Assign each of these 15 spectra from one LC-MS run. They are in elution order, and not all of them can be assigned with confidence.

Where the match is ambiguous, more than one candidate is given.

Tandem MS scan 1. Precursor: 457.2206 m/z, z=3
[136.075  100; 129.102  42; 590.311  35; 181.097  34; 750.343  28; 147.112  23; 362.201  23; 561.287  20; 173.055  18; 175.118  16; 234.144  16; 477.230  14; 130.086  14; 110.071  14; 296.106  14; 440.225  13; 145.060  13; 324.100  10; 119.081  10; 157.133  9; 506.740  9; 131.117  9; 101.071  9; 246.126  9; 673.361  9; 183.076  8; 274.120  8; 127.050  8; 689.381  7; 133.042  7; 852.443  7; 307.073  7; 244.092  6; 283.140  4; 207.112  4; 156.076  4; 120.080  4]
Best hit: DGAIC[Carbamidomethyl]YKPTESK selected as M+1 (confidence 99%)
Interpreted peaks:
129.10 y1-H2O
130.09 y1-NH3
133.04 imm C(cam)
136.08 imm Y
145.06 a2
147.11 y1
173.06 b2
234.14 y2
244.09 b3
506.74 y8++
561.29 y5
689.38 y6
852.44 y7

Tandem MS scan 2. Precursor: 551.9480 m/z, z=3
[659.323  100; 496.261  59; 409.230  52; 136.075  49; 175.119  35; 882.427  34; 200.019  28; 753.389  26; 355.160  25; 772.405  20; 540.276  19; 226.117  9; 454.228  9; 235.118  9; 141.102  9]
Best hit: [Carbamidomethyl]-KPQEVNELYSPHR (confidence 70%) / none of these (confidence 30%)
Interpreted peaks:
136.08 imm Y
175.12 y1
226.12 int(PQ)
235.12 int(PH)
355.16 int(PQE)
409.23 y3
454.23 int(PQEV)
496.26 y4
540.28 b4
659.32 y5
753.39 b6
772.41 y6
882.43 b7

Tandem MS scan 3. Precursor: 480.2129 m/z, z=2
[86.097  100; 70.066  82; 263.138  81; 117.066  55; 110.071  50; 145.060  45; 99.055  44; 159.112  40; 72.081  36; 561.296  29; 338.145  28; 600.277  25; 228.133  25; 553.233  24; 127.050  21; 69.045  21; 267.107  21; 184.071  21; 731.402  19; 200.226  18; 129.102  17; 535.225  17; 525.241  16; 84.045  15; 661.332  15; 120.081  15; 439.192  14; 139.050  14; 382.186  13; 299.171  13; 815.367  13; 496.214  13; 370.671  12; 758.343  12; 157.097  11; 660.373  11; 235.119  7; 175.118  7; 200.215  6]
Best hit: GSGGTAEHPF (confidence 80%) / none of these (confidence 20%)
Interpreted peaks:
70.07 imm P
84.05 imm E-H2O
110.07 imm H
117.07 a2
120.08 imm F
127.05 b2-H2O
145.06 b2
184.07 b3-H2O
235.12 int(HP)
263.14 y2
267.11 int(EH)
338.15 int(AEH)
370.67 y7-H2O++
382.19 y3-H2O
439.19 int(TAEH)
600.28 y5
758.34 y7
815.37 y8

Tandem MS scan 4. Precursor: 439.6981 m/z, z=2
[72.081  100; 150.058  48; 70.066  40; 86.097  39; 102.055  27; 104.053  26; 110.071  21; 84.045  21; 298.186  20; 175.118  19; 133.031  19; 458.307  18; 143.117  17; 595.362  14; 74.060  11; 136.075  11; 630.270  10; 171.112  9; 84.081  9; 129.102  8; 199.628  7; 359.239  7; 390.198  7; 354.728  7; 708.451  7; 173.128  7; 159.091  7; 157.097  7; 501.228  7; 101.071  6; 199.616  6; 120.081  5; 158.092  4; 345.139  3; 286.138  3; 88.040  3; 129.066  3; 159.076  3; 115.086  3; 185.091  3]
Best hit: SPTSQEVM (confidence 70%) / none of these (confidence 30%)
Interpreted peaks:
70.07 imm P
72.08 imm V
74.06 imm T
84.05 imm E-H2O
101.07 imm Q
102.06 imm E
104.05 imm M
150.06 y1
157.10 a2
185.09 b2
286.14 b3
345.14 int(SQE)
501.23 b5
630.27 b6

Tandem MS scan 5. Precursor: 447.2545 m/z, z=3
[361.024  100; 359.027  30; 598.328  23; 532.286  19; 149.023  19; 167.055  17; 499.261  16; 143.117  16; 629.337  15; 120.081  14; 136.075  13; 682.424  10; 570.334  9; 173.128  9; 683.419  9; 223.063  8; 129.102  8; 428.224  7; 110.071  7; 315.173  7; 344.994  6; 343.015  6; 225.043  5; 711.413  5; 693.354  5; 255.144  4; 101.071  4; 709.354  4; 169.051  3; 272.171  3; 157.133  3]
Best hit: [Carbamidomethyl]-RVDAVIPPYPR (confidence 60%) / none of these (confidence 40%)
Interpreted peaks:
136.08 imm Y
255.14 y2-NH3
272.17 y2
315.17 y5++
428.22 b3
499.26 b4
532.29 y4
570.33 a5
598.33 b5
629.34 y5
683.42 a6
711.41 b6

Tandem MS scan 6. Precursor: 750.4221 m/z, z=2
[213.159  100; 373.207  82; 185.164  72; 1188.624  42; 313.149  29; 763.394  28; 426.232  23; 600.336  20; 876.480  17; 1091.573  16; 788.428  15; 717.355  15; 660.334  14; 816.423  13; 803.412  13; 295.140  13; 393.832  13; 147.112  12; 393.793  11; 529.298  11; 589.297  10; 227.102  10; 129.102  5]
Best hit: VLVPSQLYAGVPEK (confidence 99%)
Interpreted peaks:
129.10 y1-H2O
147.11 y1
185.16 a2
213.16 b2
227.10 int(PE)
295.14 int(PSQ-H2O)
313.15 int(PSQ)
373.21 y3
426.23 int(PSQL)
529.30 y5
589.30 int(PSQLY)
600.34 y6
660.33 int(PSQLYA)
763.39 y7
876.48 y8
1091.57 y10
1188.62 y11

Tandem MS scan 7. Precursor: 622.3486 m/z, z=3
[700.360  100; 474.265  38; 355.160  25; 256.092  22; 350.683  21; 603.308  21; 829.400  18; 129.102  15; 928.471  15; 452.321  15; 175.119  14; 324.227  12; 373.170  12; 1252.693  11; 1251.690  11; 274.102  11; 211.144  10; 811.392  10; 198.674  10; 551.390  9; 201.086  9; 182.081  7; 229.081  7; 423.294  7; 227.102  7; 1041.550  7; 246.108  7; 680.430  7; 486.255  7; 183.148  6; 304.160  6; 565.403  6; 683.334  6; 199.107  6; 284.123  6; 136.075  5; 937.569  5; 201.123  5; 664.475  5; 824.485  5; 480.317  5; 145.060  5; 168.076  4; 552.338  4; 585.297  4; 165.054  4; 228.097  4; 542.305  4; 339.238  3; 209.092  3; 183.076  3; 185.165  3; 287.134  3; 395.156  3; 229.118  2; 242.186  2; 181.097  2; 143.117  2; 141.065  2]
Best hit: [Carbamidomethyl]-DTVIKPLLVEPEGIER (confidence 75%) / none of these (confidence 25%)
Interpreted peaks:
145.06 a1
175.12 y1
183.15 int(PL-CO)
199.11 int(EP-CO)
201.12 int(TV)
209.09 int(EP-H2O)
211.14 int(PL)
227.10 int(EP)
229.12 int(VE)
242.19 int(IK)
246.11 a2
256.09 b2-H2O
274.10 b2
284.12 int(PEG)
287.13 y2-NH3
304.16 y2
324.23 int(PLL)
339.24 int(IKP)
350.68 y6++
355.16 b3-H2O
373.17 b3
423.29 int(PLLV)
452.32 int(IKPL)
474.27 y4
486.26 b4
552.34 int(PLLVE)
585.30 y5-H2O
603.31 y5
683.33 y6-NH3
700.36 y6
811.39 y7-H2O
824.49 b7
829.40 y7
928.47 y8
937.57 b8
1041.55 y9
1251.69 y11
1252.69 y11 isotope

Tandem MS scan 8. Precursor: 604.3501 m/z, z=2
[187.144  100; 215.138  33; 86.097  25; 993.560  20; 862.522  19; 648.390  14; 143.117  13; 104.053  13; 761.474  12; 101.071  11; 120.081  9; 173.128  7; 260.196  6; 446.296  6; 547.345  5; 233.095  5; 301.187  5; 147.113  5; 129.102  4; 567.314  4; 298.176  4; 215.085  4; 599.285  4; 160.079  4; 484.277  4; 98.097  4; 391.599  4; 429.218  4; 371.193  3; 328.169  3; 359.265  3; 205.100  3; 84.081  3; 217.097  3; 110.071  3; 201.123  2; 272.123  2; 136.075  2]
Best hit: TLMTLTTSVLK (confidence 99%)
Interpreted peaks:
84.08 imm K-NH3
86.10 imm L/I
104.05 imm M
129.10 y1-H2O
147.11 y1
187.14 a2
205.10 int(MT-CO)
215.09 int(MT-H2O)
215.14 b2
233.10 int(MT)
260.20 y2
328.17 b3-H2O
359.27 y3
429.22 b4-H2O
446.30 y4
547.35 y5
648.39 y6
761.47 y7
862.52 y8
993.56 y9

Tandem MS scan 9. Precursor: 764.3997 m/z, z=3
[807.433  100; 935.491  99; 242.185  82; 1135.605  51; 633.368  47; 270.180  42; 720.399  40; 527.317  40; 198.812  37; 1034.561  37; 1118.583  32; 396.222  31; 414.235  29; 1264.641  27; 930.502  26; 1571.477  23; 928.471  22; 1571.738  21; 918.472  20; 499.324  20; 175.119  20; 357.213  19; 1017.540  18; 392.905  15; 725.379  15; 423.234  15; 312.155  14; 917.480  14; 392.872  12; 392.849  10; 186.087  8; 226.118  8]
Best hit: [Carbamidomethyl]-IVSGISEGQVETVQSSPITFR (confidence 75%) / none of these (confidence 25%)
Interpreted peaks:
175.12 y1
186.09 int(GQ)
242.19 a2
270.18 b2
357.21 b3
396.22 b4-H2O
414.24 b4
423.23 y3
499.32 a5
527.32 b5
633.37 y5
720.40 y6
725.38 b7-H2O
807.43 y7
917.48 y8-H2O
918.47 y8-NH3
928.47 b9
935.49 y8
1017.54 y9-NH3
1034.56 y9
1118.58 y10-NH3
1135.61 y10
1264.64 y11

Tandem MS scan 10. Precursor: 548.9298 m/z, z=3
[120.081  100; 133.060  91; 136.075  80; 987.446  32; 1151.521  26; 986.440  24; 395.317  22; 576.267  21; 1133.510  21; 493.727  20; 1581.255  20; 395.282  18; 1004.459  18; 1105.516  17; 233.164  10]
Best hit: EPAHHDFLGFYVVN (confidence 60%) / none of these (confidence 40%)
Interpreted peaks:
120.08 imm F
133.06 y1
136.08 imm Y
493.73 b9-H2O++
576.27 b10++
986.44 b9-H2O
1004.46 b9
1133.51 b10-H2O
1151.52 b10

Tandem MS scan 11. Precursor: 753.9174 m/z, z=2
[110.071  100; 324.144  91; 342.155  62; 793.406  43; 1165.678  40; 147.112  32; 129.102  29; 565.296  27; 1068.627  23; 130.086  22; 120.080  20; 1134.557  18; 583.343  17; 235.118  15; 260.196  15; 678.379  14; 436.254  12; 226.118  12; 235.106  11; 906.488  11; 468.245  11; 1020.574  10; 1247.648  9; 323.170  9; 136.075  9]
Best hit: GFHPPQIEIDLLK (confidence 90%)
Interpreted peaks:
110.07 imm H
120.08 imm F
129.10 y1-H2O
130.09 y1-NH3
147.11 y1
226.12 int(PQ)
235.12 int(HP)
260.20 y2
323.17 int(PPQ)
324.14 b3-H2O
342.16 b3
436.25 int(PPQI)
468.25 int(PQIE)
565.30 int(PPQIE)
583.34 y10++
678.38 int(PPQIEI)
1068.63 y9
1134.56 b10
1165.68 y10
1247.65 b11

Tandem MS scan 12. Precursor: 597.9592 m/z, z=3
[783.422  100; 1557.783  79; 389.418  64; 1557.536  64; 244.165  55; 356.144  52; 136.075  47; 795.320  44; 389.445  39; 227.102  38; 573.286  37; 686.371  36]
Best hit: PEEYEFLTPIEEAPK (confidence 99%)
Interpreted peaks:
136.08 imm Y
227.10 b2
244.17 y2
356.14 b3
573.29 y5
686.37 y6
783.42 y7
795.32 b6

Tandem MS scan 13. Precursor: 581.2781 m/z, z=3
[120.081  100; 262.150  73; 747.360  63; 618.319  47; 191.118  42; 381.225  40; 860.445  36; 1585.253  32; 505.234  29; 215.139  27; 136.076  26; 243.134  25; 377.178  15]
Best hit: AFSPAC[Carbamidomethyl]TFIELQDSR (confidence 90%)
Interpreted peaks:
120.08 imm F
191.12 a2
215.14 int(IE-CO)
243.13 int(IE)
262.15 y2
377.18 y3
505.23 y4
618.32 y5
747.36 y6
860.45 y7

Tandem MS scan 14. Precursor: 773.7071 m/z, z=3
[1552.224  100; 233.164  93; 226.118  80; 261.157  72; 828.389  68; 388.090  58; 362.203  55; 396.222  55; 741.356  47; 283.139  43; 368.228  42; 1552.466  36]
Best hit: IFEPQGISFLETESTFMTNK (confidence 60%) / none of these (confidence 40%)
Interpreted peaks:
226.12 int(PQ)
233.16 a2
261.16 b2
283.14 int(PQG)
362.20 y3
396.22 int(PQGI)
741.36 y6
828.39 y7

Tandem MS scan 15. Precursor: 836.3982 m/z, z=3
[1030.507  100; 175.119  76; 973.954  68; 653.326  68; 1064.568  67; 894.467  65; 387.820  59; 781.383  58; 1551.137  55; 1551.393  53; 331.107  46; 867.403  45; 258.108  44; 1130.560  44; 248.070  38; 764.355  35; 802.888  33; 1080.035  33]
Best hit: SC[Carbamidomethyl]TVLNVEGDAFGAGLLQSYLDR + a sodium ion in place of a proton (+21.982 Da) (site open) (confidence 90%)
Interpreted peaks:
175.12 y1
248.07 b2
331.11 b3-H2O
653.33 y5
764.36 y6-NH3
781.38 y6
802.89 y15++
867.40 y16++
894.47 y7
973.95 y18++
1030.51 y19++
1064.57 y9
1080.04 y20++
1130.56 y21++

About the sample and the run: Material from Bos taurus was analysed. Cells incubated 12 h in RPMI with 20% EV-depleted FCS; EV isolated from supernatant by ultracentrifugation, trypsin-digested; nanoLC-MS/MS on Q Exactive HF with Ultimate 3000; label-free quantification in Progenesis QI, Mascot search. Recorded for this sample: strain: TBL20 (BL20 infected with Theileria annulata Hissar); material: extracellular vesicles from culture supernatant; treatment: Theileria annulata infection; time: 12 hours conditioning; medium: RPMI with 20% EV-depleted fetal calf serum; extract: ultracentrifugation EV pellet, tryptic digest. Protein digestion was performed with trypsin.